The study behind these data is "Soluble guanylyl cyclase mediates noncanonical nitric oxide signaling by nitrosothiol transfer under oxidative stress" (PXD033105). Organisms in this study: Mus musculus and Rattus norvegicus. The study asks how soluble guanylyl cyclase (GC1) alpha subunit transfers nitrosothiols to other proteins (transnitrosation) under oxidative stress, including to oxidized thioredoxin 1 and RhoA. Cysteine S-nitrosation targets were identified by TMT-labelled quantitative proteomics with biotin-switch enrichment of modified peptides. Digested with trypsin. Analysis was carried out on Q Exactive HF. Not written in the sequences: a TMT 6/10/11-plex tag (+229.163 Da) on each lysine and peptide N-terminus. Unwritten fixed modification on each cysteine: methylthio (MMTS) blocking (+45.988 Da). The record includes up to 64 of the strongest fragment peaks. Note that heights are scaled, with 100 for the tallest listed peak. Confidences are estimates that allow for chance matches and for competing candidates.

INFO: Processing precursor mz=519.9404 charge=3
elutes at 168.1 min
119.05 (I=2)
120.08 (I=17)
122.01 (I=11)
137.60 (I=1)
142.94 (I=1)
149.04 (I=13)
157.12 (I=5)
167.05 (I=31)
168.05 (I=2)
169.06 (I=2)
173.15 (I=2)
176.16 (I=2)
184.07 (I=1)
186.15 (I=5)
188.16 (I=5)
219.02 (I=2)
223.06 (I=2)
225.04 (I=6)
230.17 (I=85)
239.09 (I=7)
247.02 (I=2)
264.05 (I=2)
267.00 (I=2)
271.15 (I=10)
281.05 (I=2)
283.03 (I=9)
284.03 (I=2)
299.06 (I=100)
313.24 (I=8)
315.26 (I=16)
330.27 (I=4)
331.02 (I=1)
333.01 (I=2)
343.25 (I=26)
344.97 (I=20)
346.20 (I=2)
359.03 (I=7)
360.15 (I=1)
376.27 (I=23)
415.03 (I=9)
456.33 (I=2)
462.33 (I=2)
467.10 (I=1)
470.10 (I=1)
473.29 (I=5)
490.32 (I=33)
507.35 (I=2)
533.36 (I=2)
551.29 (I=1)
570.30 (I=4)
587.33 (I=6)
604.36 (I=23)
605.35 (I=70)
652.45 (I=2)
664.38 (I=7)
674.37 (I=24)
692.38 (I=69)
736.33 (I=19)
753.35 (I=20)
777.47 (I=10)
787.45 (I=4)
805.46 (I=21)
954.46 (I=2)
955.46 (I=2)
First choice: LFDSICNNK
How sure: very strong, 99%
Mods: only the fixed ones | Formula: C62[13C]8H114N14[15N]2O19S2 | Backbone bonds with an ion: 7 of 8 | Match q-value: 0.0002 | Order taken from the database: none
Fragment ions: Imm-F 120.08; intact tag 230.17; internal CN 264.05; a_1+ 315.26; b_1+ 343.25; y_1+ 376.27; a_2+ 462.33; y_2-NH3+ 473.29; b_2+ 490.32; b_3-H2O+ 587.33; y_3+ 604.36; b_3+ 605.35; a_4+ 664.38; b_4-H2O+ 674.37; b_4+ 692.38; y_4-NH3+ 736.33; y_4+ 753.35; a_5+ 777.47; b_5-H2O+ 787.45; b_5+ 805.46; b_6+ 954.46